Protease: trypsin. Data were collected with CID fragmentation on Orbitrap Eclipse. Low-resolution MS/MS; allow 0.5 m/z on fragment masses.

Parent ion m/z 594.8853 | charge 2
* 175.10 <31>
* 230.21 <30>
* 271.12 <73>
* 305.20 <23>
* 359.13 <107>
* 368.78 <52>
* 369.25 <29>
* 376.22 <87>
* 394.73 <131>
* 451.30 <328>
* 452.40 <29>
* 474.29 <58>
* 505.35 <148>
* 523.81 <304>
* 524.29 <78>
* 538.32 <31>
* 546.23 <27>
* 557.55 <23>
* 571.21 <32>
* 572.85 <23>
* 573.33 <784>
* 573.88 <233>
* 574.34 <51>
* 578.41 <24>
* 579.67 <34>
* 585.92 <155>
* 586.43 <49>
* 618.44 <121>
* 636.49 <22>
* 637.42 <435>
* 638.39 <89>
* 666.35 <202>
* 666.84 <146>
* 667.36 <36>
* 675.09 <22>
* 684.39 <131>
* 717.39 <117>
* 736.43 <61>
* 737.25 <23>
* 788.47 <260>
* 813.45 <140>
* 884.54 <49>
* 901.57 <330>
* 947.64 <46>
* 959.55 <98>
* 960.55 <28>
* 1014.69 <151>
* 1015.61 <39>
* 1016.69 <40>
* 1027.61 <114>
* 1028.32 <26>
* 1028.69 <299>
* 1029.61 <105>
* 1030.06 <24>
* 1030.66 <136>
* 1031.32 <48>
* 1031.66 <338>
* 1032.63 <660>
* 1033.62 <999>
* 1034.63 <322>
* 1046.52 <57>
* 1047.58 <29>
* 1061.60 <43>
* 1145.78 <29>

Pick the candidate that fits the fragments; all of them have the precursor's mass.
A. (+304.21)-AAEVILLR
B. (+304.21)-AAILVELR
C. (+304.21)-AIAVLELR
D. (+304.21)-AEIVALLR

D, i.e. (+304.21)-AEIVALLR. Per candidate, the matched b and y ions number 7 for A, 5 for B, 5 for C and 11 for D.

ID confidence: near certain, 99%
Fragment ions: 175.10 (y1), 271.12 (y2-17), 376.22 (b1), 505.35 (b2), 585.92 (p-18(2+)), 618.44 (b3), 684.39 (y6), 717.39 (b4), 788.47 (b5), 813.45 (y7), 901.57 (b6), 1014.69 (b7), 1015.61 (b7 M+1)